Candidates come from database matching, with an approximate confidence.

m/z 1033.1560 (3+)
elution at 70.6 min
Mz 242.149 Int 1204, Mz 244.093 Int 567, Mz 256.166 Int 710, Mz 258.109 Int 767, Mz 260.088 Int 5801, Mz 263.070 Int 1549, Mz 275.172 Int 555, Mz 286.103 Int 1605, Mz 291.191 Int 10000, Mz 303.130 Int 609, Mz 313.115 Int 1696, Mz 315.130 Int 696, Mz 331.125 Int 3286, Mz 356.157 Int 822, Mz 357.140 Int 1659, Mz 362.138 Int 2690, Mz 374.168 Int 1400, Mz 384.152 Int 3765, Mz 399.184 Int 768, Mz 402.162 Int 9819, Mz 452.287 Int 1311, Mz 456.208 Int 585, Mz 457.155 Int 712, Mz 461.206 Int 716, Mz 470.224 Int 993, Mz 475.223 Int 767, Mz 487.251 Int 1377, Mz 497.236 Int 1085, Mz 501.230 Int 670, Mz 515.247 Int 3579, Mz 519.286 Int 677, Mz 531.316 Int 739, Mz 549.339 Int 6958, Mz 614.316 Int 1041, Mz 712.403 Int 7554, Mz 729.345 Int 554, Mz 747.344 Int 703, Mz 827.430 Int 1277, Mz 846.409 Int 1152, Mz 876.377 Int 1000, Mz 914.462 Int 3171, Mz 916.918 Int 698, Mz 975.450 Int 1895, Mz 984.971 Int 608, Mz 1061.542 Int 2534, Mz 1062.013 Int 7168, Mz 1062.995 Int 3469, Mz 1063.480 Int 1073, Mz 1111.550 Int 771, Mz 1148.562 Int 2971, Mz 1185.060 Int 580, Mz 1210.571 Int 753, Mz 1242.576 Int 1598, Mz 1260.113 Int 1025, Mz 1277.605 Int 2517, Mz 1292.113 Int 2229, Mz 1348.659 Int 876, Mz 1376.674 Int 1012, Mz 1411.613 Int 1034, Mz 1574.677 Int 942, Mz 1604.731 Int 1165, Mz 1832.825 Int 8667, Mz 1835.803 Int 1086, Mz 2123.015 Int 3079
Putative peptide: SGDAAIVDM[+15.9949]VPGK[+8.0142]PMC[+125.0477]VESFSDYPPLGR[+10.0083] - probable
Peak assignments: 242.149 (y(2)), 244.093 (GDA internal), 256.166 (AAI internal), 258.109 (DAA internal), 260.088 (b(3)), 263.070 (DM[+15.9949] internal), 275.172 (y(5) 2+), 291.191 (PGK[+8.0142] internal), 303.130 (a(4)), 313.115 (b(4)-H2O), 315.130 (GDAA internal), 331.125 (b(4)), 362.138 (VDM[+15.9949] internal), 374.168 (a(5)), 384.152 (b(5)-H2O), 402.162 (b(5)), 452.287 (y(4)), 457.155 (PMC[+125.0477] internal), 461.206 (VDM[+15.9949]V internal), 475.223 (IVDM[+15.9949] internal), 487.251 (a(6)), 497.236 (b(6)-H2O), 515.247 (b(6)), 519.286 (PGK[+8.0142]PM internal), 549.339 (y(5)), 614.316 (b(7)), 712.403 (y(6)), 729.345 (b(8)), 747.344 (PGK[+8.0142]PMC[+125.0477] internal), 827.430 (y(7)), 876.377 (b(9)), 914.462 (y(8)), 916.918 (y(15) 2+), 975.450 (b(10)), 984.971 (y(16) 2+), 1062.013 (y(18) 2+), 1111.550 (y(19) 2+), 1148.562 (y(10)), 1185.060 (y(20) 2+), 1210.571 (y(21)-CH4SO 2+), 1242.576 (y(21) 2+), 1260.113 (y(22)-CH4SO 2+), 1277.605 (y(11)), 1292.113 (y(22) 2+), 1348.659 (y(23) 2+), 1376.674 (y(12)), 1604.731 (y(13)), 1832.825 (y(15)), 2123.015 (y(18))

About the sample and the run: Origin (species): Homo sapiens. Sample conditions: strain: HAP1; material: cells; dose: 5 µM; time: 4 hours; extract: diGly (ubiquitin remnant) peptide enrichment. Digestion enzyme: trypsin. Instrument: Q Exactive Plus (fragmentation by HCD).